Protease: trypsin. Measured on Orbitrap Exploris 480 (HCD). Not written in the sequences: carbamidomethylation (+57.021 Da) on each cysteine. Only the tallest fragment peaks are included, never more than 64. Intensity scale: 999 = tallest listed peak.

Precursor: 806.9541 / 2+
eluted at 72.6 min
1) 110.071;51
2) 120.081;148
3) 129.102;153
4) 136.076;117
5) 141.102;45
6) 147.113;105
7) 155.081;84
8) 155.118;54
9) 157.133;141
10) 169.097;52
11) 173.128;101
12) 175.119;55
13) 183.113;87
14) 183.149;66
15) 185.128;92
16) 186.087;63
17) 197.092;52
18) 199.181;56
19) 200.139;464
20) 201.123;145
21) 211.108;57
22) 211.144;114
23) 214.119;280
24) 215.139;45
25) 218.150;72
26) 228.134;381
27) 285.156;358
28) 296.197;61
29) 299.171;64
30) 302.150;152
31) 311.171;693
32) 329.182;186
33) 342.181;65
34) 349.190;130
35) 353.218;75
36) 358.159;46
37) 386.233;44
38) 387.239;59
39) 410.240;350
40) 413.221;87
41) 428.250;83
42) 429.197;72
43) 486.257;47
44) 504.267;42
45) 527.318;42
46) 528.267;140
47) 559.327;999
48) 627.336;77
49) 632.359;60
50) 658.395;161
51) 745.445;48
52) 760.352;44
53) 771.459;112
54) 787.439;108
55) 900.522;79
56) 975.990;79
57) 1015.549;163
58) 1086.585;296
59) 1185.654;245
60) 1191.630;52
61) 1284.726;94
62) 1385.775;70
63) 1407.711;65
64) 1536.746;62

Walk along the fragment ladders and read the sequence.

The precursor sits at m/z 806.9541 with charge 2+, so the neutral mass is 1611.894 Da.

y-ion series, C-terminus onward, starting at 19.018 (water plus a proton):
y1 147.113: +128.095 = K
y2 218.150: +71.037 = A
y3 349.190: +131.040 = M
y5 559.327: +210.137 = a gap that could be L/I + P
y6 658.395: +99.068 = V
y7 787.439: +129.044 = E
y8 900.522: +113.083 = L/I
y9 1015.549: +115.027 = D
y10 1086.585: +71.036 = A
y11 1185.654: +99.069 = V
y12 1284.726: +99.072 = V
y13 1385.775: +101.049 = T
Step from the last y ion to MH+: 227.13 = a gap that could be A + R, or L/I + N, or Q + V

b-ion series, N-terminus onward, starting at 1.007 (a proton):
b2 228.134: +227.127 = a gap that could be A + R, or L/I + N, or Q + V
b3 329.182: +101.048 = T
b4 428.250: +99.068 = V
b5 527.318: +99.068 = V

Sequence with mass gaps: <gap 227.127>TVVADLEV<gap 210.137>MAK. L stands for leucine or isoleucine, which have the same mass.

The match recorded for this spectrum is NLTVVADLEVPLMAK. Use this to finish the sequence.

NL weighs 227.127, for the gap of 227.127.
PL weighs 210.137, for the gap of 210.137.
Peptide mass: 1611.891 Da (calculated).

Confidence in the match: near certain
Annotated peaks: 147.113 [y1+], 218.150 [y2+], 349.190 [y3+], 559.327 [y5+], 658.395 [y6+], 787.439 [y7+], 900.522 [y8+], 1015.549 [y9+], 1086.585 [y10+], 1185.654 [y11+], 1284.726 [y12+], 1385.775 [y13+], 228.134 [b2+], 329.182 [b3+], 428.250 [b4+], 527.318 [b5+], 129.102 [y1-H2O+], 201.123 [y2-NH3+], 211.108 [b2-NH3+], 311.171 [b3-H2O+], 410.240 [b4-H2O+], 200.139 [a2+], 183.149 [int. PL-CO], 211.144 [int. PL], 215.139 [int. LT], 358.159 [int. DLE], 413.221 [int. PLMA], 429.197 [int. ADLE]